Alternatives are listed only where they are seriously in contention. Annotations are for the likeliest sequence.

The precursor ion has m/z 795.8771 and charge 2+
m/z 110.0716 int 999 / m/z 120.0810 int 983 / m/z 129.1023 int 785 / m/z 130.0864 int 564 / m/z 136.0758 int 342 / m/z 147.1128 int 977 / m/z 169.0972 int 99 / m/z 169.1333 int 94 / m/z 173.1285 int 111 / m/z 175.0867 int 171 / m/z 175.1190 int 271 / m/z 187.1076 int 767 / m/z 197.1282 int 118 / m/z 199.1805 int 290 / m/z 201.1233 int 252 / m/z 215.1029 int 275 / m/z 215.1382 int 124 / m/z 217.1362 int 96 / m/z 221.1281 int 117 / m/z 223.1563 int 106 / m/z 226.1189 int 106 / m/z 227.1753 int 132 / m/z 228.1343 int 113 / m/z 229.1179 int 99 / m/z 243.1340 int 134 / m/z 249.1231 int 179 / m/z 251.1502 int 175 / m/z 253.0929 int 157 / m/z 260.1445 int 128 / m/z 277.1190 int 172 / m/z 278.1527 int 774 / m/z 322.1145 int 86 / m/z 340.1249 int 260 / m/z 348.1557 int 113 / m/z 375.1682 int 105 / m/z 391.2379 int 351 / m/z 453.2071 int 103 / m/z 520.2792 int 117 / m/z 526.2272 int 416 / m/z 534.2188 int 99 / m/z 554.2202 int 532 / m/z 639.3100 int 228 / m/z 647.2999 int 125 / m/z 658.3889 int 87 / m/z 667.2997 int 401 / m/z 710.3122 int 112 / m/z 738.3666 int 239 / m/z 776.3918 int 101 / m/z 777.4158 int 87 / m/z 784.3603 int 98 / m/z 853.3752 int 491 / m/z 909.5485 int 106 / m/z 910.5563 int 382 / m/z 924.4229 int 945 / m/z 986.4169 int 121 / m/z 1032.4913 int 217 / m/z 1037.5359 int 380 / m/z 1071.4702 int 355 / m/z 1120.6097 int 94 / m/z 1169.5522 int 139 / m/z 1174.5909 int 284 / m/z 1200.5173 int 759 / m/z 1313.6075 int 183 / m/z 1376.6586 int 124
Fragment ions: 147.1128: y1+, 278.1527: y2+, 391.2379: y3+, 520.2792: y4+, 1037.5359: y9+, 1174.5909: y10+, 1376.6586: y12+, 738.3666: y13++, 215.1029: b2+, 554.2202: b5+, 667.2997: b6+, 853.3752: b8+, 924.4229: b9+, 1071.4702: b10+, 1200.5173: b11+, 1313.6075: b12+, 129.1023: y1-H2O+, 130.0864: y1-NH3+, 260.1445: y2-H2O+, 187.1076: a2+, 526.2272: a5+, 639.3100: a6+, 215.1382: internal EL-CO, 223.1563: internal HL-CO, 243.1340: internal EL, 249.1231: internal FE-CO, 251.1502: internal HL, 253.0929: internal DH, 277.1190: internal FE, 322.1145: internal SDH-H2O, 340.1249: internal SDH, 348.1557: internal AFE, 453.2071: internal SDHL, 110.0716: H immonium, 120.0810: F immonium
Peptide candidates:
- DVSDHLADAFELMK (confident, 99%)
Elemental formula: C69H107N17O24S
Calculated monoisotopic mass: 1589.7396 Da
Precursor error: +0.1 ppm
Share of listed intensity explained: 76%
Bond coverage: 11 of 13
From protein: Beta-hexosaminidase (fdl, B1P868)
Taxon: Spodoptera frugiperda

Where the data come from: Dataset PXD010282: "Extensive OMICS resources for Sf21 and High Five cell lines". Species listed for the study: Spodoptera frugiperda and Trichoplusia ni. The sample: strain: Sf21; material: cells; extract: tryptic peptides, high pH reversed-phase prefractionated; method: MaxQuant Andromeda peak list, HCD FTMS. Protein digestion was performed with trypsin. Charge deconvolution was applied to those fragments whose charge was readable.